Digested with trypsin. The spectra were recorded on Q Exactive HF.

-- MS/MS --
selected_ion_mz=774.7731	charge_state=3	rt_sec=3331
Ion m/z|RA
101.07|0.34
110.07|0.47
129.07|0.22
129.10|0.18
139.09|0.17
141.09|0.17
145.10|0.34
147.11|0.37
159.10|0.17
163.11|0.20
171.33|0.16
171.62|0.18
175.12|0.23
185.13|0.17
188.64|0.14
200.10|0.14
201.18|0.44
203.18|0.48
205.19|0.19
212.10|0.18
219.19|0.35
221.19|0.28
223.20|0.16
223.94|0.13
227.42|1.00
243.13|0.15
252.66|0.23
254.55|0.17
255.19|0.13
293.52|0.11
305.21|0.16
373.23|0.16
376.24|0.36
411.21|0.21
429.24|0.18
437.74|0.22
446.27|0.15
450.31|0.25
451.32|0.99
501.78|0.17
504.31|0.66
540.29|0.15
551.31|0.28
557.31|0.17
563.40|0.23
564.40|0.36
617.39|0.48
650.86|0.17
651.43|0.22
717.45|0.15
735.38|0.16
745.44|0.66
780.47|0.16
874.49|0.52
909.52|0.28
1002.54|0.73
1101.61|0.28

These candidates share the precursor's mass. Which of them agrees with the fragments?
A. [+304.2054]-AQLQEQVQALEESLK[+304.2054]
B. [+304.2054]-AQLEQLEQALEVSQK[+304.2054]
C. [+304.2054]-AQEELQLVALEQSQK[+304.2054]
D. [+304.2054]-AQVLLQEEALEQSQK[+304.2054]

A fits best. A count of matched b and y ions gives 12 for A, 5 for B, 3 for C and 3 for D.

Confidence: confident, 99%
Explained peaks: y1 (451.32) | y2 (564.40) | y3 (651.43) | y4 (780.47) | y5 (909.52) | b1 (376.24) | b2 (504.31) | b3 (617.39) | b4 (745.44) | b5 (874.49) | b6 (1002.54) | b7 (1101.61) | a4 (717.45) | imm. Q (101.07) | whole tag (305.21)